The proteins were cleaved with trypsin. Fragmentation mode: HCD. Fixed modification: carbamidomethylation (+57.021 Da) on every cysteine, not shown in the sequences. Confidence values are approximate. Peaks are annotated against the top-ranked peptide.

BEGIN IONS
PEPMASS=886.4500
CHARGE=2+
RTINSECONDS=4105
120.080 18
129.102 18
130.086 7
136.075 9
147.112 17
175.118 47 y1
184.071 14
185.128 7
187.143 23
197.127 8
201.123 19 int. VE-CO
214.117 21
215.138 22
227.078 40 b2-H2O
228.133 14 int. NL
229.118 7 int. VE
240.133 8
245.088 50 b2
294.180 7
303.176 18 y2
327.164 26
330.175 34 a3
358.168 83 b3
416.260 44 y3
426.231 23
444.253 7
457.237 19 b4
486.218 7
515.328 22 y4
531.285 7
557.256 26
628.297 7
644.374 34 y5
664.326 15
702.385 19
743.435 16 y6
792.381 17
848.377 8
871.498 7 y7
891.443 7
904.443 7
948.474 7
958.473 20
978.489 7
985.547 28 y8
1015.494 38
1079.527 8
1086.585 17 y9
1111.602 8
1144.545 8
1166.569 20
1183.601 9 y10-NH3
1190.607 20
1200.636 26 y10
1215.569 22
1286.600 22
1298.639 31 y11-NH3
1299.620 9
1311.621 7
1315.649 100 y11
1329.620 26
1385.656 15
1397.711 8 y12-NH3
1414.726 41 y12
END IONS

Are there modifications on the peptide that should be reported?
Yes, it carries carbamylation on the N-terminus.

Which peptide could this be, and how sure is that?
[Carbamyl]-SNLVDNTNQVEVLQR
Estimated probability: 99%

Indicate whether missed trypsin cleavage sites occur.
Missed sites: 0.

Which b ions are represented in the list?
b2, b3 and b4.

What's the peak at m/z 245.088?
That peak, m/z 245.088, is b2: the first 2 residues (SN), charge 1+.

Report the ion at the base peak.
It is y11 at m/z 1315.649: the last 11 residues (DNTNQVEVLQR), charge 1+.